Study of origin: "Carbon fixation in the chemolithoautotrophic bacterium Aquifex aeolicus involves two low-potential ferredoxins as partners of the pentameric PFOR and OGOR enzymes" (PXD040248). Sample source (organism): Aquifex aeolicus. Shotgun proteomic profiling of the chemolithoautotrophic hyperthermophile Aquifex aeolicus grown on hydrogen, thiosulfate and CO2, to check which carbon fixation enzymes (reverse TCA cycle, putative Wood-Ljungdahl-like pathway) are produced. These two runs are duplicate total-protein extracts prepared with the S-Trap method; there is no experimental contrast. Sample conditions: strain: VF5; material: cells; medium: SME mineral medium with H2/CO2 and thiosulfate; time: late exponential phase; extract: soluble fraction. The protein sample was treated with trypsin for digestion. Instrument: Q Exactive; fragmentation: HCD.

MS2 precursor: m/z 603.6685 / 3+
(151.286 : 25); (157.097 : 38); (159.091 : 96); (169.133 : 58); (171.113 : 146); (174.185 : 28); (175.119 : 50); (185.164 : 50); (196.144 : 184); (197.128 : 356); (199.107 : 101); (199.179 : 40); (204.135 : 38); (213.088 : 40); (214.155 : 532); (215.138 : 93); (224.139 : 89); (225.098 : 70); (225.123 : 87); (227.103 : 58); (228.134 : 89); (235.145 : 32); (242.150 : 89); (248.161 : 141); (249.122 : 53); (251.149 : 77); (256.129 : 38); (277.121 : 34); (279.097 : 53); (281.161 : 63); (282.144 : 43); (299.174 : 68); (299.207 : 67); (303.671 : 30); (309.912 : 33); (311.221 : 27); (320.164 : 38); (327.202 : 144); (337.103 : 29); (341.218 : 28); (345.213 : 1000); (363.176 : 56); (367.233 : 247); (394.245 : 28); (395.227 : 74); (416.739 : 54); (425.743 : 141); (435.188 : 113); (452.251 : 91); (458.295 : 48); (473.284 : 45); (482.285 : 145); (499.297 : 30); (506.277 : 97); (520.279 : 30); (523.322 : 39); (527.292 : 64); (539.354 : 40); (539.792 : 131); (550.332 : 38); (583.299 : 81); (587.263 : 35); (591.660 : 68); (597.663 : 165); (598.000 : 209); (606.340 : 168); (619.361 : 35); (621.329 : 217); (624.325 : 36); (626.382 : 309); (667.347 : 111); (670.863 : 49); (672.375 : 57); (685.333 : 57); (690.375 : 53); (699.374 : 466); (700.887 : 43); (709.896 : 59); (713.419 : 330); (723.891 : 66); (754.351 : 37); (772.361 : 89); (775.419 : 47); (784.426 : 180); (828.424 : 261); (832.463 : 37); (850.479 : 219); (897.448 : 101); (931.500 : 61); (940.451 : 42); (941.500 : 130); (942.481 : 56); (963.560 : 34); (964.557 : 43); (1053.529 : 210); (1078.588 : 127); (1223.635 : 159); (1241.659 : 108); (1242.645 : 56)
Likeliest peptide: QIGIGVYDIHSPAIPTK, 99%
Formula: C83H133N21O24 | Share of listed intensity explained: 68% | Source protein: 5-methyltetrahydropteroyltriglutamate--homocysteine methyltransferase (metE, O67606) | Protein's organism: Aquifex aeolicus
What each peak is:
m/z 248.161: y2
m/z 345.213: y3
m/z 458.295: y4
m/z 626.382: y6
m/z 713.419: y7
m/z 850.479: y8
m/z 425.743: y8^2
m/z 963.560: y9
m/z 482.285: y9^2
m/z 1078.588: y10
m/z 539.792: y10^2
m/z 1241.659: y11
m/z 621.329: y11^2
m/z 670.863: y12^2
m/z 699.374: y13^2
m/z 784.426: y15^2
m/z 242.150: b2
m/z 299.174: b3
m/z 327.202: y3-18
m/z 832.463: y8-18
m/z 416.739: y8-18^2
m/z 473.284: y9-18^2
m/z 1223.635: y11-18
m/z 690.375: y13-18^2
m/z 775.419: y15-18^2
m/z 224.139: b2-18
m/z 225.123: b2-17
m/z 281.161: b3-18
m/z 282.144: b3-17
m/z 394.245: b4-18
m/z 395.227: b4-17
m/z 452.251: b5-17
m/z 550.332: b6-18
m/z 828.424: b8-18
m/z 941.500: b9-18
m/z 583.299: b11-18^2
m/z 667.347: b13-18^2
m/z 723.891: b14-18^2
m/z 214.155: a2
m/z 597.663: precursor-18^3
m/z 157.097: GV internal
m/z 171.113: IG internal
m/z 199.107: PT internal
m/z 225.098: HS internal
m/z 228.134: GIG internal
m/z 251.149: IH internal
m/z 256.129: SPA internal
m/z 279.097: YD internal
m/z 341.218: IGIG internal
m/z 435.188: GVYD internal
m/z 598.000: precursor-18^3+i